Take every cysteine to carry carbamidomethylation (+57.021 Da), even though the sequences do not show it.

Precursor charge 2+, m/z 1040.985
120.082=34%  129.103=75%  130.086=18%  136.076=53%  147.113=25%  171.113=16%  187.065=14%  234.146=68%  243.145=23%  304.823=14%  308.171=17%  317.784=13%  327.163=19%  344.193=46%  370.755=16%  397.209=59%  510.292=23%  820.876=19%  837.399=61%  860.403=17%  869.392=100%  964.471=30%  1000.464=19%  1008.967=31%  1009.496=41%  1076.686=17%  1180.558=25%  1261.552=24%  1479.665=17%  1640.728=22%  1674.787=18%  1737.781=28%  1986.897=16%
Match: KNTPPTM[Oxidation]DTDGSYFLYSK
Assignment confidence: 95%
Formula: C92H137N21O32S
Intensity explained: 71%
Bonds covered: 10 of 17
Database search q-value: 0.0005
Neutral mass: 2079.955 Da
Fragment matches: 869.392 [y15++], 129.103 [y1-H2O], 234.146 [y2], 397.209 [y3], 136.076 [Y immonium], 344.193 [b3], 120.082 [F immonium], 964.471 [y8], 1737.781 [y15], 1180.558 [y10], 147.113 [y1], 1261.552 [b12], 510.292 [y4], 243.145 [b2], 1640.728 [y14], 820.876 [y14++], 327.163 [b3-NH3], 130.086 [y1-NH3], 860.403 [y15-H2O++], 1479.665 [y13-CH4SO]

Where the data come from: The origin of the sample is Homo sapiens. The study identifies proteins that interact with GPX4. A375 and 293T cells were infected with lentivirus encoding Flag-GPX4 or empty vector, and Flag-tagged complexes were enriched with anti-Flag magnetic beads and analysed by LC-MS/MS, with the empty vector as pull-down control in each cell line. The sample: strain: A375; material: cell lysate; genotype: overexpression of Flag-GPX4; extract: anti-Flag immunoprecipitation. Protease: trypsin. These are HCD spectra acquired on LTQ Orbitrap.